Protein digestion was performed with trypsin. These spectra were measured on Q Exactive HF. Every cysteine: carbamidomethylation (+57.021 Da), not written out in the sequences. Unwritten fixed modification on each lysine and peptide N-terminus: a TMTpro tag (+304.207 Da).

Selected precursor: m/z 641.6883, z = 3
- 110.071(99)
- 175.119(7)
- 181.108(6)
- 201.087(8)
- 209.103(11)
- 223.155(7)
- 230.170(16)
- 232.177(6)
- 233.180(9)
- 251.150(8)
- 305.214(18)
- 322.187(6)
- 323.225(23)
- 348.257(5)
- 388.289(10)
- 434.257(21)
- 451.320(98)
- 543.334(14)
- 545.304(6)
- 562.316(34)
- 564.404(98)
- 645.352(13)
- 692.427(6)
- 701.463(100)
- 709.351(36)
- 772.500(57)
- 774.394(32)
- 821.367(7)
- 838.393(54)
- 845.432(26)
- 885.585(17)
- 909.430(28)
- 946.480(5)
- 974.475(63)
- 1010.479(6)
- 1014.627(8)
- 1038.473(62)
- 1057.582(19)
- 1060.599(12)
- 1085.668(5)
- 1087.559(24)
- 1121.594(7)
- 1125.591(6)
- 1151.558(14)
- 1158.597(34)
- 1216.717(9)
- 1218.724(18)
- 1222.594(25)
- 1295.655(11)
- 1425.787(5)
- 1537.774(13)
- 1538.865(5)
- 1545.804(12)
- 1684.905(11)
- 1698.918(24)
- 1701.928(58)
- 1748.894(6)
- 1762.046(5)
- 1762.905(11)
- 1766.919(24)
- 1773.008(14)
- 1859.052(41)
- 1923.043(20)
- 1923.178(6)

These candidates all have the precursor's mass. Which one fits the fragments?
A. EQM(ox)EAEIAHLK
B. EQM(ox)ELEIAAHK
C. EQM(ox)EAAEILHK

A

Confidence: very strong, 99%
Peak labels: 451.320 y1, 564.404 y2, 701.463 y3, 772.500 y4, 885.585 y5, 1014.627 y6, 1085.668 y7, 543.334 y7++, 434.257 b1, 562.316 b2, 709.351 b3, 838.393 b4, 909.430 b5, 1038.473 b6, 1151.558 b7, 1222.594 b8, 645.352 b3-CH4SO, 774.394 b4-CH4SO, 821.367 b4-NH3, 845.432 b5-CH4SO, 974.475 b6-CH4SO, 1087.559 b7-CH4SO, 1158.597 b8-CH4SO, 1295.655 b9-CH4SO, 1010.479 a6, 1923.043 p, 181.108 AH-CO internal, 201.087 EA internal, 209.103 AH internal, 223.155 HL-CO internal, 251.150 HL internal, 322.187 IAH internal, 110.071 imm(H), 305.214 whole tag